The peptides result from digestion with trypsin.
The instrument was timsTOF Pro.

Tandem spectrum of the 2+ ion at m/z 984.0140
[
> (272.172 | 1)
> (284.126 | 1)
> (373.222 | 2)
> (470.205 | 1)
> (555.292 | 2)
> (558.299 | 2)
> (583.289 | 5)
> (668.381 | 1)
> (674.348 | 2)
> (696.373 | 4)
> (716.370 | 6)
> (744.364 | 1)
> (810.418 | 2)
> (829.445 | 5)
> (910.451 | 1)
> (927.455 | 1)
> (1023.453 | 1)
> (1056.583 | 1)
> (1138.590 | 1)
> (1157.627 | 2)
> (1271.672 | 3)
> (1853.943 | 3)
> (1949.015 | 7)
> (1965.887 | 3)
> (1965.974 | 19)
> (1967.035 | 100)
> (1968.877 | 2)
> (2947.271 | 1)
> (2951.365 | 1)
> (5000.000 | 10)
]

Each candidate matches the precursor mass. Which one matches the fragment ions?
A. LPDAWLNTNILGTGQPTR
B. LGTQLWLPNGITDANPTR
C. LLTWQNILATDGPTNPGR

A

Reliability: fairly confident
Fragment ions: precursor (1967.035); y7 (716.370); y8 (829.445); b5 (583.289); b6 (696.373); y12 (1271.672); y17 (1853.943); y3 (373.222); a5 (555.292); y5 (558.299); b7 (810.418); y11 (1157.627); b10 (1138.590); a6 (668.381); y10 (1056.583)